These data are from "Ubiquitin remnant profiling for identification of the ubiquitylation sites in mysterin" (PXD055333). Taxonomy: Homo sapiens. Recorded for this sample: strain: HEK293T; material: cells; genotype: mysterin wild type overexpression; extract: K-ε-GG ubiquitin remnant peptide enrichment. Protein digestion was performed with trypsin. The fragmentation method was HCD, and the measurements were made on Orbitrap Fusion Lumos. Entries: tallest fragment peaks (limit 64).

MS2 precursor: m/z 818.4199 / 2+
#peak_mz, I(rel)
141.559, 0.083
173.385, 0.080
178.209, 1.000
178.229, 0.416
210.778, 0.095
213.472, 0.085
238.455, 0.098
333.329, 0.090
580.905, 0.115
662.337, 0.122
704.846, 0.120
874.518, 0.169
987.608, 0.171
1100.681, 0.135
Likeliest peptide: C[Carbamidomethyl]C[Carbamidomethyl]SGAIIVLTK[GG]SGR - 0.60
Annotated peaks:
y7 874.518
y8 987.608
y9 1100.681